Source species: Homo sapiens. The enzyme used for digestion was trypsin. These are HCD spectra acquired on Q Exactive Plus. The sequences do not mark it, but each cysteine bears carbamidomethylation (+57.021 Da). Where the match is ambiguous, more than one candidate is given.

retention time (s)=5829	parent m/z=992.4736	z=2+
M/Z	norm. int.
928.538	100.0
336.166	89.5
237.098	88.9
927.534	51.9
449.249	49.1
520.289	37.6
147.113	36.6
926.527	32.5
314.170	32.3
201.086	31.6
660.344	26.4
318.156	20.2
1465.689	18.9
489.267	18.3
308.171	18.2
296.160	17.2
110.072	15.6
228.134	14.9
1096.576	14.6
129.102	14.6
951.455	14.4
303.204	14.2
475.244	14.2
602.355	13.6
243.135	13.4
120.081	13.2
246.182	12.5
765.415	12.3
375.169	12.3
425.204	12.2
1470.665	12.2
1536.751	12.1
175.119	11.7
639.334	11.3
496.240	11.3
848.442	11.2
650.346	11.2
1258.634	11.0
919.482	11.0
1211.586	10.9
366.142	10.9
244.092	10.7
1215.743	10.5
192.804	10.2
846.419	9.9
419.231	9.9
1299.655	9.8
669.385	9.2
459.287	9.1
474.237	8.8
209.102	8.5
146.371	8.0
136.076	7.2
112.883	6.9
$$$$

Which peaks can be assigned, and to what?
y1 +K (147.11) | y2 +V (246.18) | y4 +NE (489.27) | y5 +I (602.36) | y6 +Y (765.42) | y9 +LAM[Oxidation] (1096.58) | y10 +D (1211.59) | b2 +EA (201.09) | b3 +L (314.17) | y1-H2O (129.10) | y8-CH4SO (919.48) | b3-H2O (296.16) | b4-H2O (425.20) | b5-H2O (496.24) | Y immonium (136.08)

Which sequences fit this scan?
  EALEAMQDLAM[Oxidation]YINEVK (prob. 98%)